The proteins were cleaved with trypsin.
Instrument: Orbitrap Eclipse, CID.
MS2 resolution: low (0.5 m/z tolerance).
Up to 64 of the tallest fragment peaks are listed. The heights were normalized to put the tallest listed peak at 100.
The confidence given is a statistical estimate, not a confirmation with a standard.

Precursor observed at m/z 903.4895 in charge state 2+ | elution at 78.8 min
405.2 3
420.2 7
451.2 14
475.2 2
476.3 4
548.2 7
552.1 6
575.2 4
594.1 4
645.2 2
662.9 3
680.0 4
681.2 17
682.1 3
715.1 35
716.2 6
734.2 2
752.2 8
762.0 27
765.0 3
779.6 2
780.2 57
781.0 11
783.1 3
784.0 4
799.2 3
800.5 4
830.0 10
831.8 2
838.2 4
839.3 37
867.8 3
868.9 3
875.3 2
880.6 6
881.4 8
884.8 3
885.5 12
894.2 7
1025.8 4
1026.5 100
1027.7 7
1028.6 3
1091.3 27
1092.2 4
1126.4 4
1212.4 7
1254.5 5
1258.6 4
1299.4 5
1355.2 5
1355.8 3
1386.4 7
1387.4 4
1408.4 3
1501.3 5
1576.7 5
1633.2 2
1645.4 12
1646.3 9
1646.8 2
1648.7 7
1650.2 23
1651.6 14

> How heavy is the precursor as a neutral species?
1804.964 Da, which is the difference m/z − 1.00728 multiplied by 2.

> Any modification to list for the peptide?
Yes, list a TMTpro tag on the N-terminus and a TMTpro tag on K11.

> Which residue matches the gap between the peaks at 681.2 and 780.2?
Observed 99.0, residue mass 99.1, matched to valine (V).

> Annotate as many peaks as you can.
420.2 (b(1)), 451.2 (y(1)), 552.1 (y(2)), 594.1 (b(3)), 681.2 (b(4)), 682.1 (b(4) M+1), 715.1 (y(3)), 716.2 (y(3) M+1), 752.2 (a(5)), 762.0 (b(5)-H2O), 780.2 (b(5)), 781.0 (b(5) M+1), 830.0 (y(4)), 1026.5 (y(6)), 1091.3 (b(8)), 1092.2 (b(8) M+1), 1212.4 (y(8)), 1254.5 (b(9)), 1299.4 (y(9)), 1386.4 (y(10)), 1387.4 (y(10) M+1)

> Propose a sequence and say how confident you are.
1. [TMTpro]-DSSSVPVDYTK[TMTpro] (almost certain, 99%)

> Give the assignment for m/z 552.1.
The signal at m/z 552.1 corresponds to y(2), namely the last 2 residues (TK), charge 1+.

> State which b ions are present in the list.
b1, b3, b4, b5, b8 and b9.